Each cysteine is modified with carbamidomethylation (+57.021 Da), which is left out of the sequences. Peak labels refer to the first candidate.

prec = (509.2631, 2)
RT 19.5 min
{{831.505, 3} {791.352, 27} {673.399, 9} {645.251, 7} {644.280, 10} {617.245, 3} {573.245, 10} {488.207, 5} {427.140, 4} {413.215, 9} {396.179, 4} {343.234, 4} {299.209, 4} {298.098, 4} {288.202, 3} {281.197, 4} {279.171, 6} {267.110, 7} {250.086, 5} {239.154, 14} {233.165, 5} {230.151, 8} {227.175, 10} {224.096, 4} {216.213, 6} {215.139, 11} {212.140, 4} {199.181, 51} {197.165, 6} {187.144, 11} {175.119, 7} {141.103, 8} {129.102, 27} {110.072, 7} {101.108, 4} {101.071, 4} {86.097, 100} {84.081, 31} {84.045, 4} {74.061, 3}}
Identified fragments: 84.045 -> imm E-18, 84.081 -> imm K-17, 86.097 -> imm L/I, 101.108 -> imm K, 110.072 -> imm H, 129.102 -> y1-18, 199.181 -> a2, 227.175 -> b2, 267.110 -> HE internal, 298.098 -> CH internal, 396.179 -> y6^2+, 413.215 -> y3, 427.140 -> CHE internal, 573.245 -> y4, 644.280 -> y5, 791.352 -> y6
Candidate: LIFACHEK, probability 0.95
Calculated monoisotopic mass: 1016.5113 Da
Mass error: +0.3 ppm
Explained intensity: 68%
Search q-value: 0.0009
Source protein: Protein S100-A9 (S100a9, P31725)
Protein positions: 87-94
Taxon: Mus musculus
Order taken from the database: H6-K8

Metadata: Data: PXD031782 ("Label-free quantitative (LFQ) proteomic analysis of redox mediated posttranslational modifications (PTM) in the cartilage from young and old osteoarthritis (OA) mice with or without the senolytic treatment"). The biological material was derived from Mus musculus. Sample conditions: strain: C57BL/6; material: knee joint cartilage; health: osteoarthritis (anterior cruciate ligament transection). Protease: trypsin. Note that the instrument was Q Exactive HF.